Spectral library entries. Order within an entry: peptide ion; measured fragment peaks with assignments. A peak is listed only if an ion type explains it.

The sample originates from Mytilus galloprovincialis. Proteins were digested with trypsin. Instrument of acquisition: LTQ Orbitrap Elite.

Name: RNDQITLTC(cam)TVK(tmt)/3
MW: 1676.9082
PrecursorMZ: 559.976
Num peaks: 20
187.144 95 internal-IT-CO
215.139 66 internal-IT
230.170 656 cleaved tag
369.152 84 b3-NH3
376.275 999 y1
386.178 438 b3
475.344 437 y2
497.209 87 b4-NH3
514.237 965 b4
576.392 383 y3
599.326 290 a5
627.321 318 b5
700.373 240 a6
710.359 319 b6-H2O
728.369 513 b6
736.424 153 y4
813.457 270 a7
837.467 66 y5
841.453 111 b7
924.490 85 b8-H2O
Assignment confidence: very high

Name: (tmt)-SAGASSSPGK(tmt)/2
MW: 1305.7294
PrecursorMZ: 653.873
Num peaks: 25
230.171 999 cleaved tag
289.208 169 a1
317.203 300 b1
360.245 114 a2
376.276 164 y1
388.240 139 b2
433.297 59 y2
488.304 141 a4
516.299 204 b4
530.350 802 y3
575.337 96 a5
603.332 209 b5
617.384 241 y4
662.368 119 a6
672.352 66 b6-H2O
690.364 257 b6
704.415 137 y5
749.400 209 a7
759.383 84 b7-H2O
777.396 350 b7
791.447 175 y6
862.486 85 y7
919.505 118 y8
990.546 94 y9
1306.739 536 precursor
Assignment confidence: very high

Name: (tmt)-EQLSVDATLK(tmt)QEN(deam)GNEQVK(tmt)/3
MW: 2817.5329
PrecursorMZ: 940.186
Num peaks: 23
230.170 999 cleaved tag
331.218 150 a1
359.213 246 b1
376.275 296 y1
459.276 93 a2
475.343 97 y2
487.271 317 b2
572.360 69 a3
600.355 134 b3
603.404 87 y3
687.387 223 b4
732.443 50 y4
758.455 50 a5
786.458 67 b5
901.481 286 b6
903.509 225 y6
972.517 114 b7
1018.543 56 y7
1073.562 64 b8
1147.565 48 y8
1275.631 63 y9
1543.894 54 b10
1916.014 96 b13
Assignment confidence: very high

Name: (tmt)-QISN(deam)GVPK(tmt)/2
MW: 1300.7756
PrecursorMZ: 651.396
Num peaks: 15
230.170 989 cleaved tag
330.234 268 a1
358.229 512 b1
376.276 148 y1
443.315 60 a2
471.313 130 b2
473.328 999 y2
558.344 58 b3
629.419 134 y4
673.372 243 b4
730.395 355 b5
801.468 239 a6
829.463 165 b6
831.479 88 y6
1301.782 104 precursor
Assignment confidence: very high

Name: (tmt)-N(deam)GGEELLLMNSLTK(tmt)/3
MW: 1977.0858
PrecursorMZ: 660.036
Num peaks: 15
230.171 304 cleaved tag
345.197 190 b1
376.276 263 y1
477.323 494 y2
588.283 316 b4
590.409 96 y3
677.436 111 y4
689.330 170 a5
717.326 999 b5
774.459 115 y5-NH3
802.412 205 a6
830.409 950 b6
922.525 108 y6
943.490 407 b7
1056.569 112 b8
Assignment confidence: very high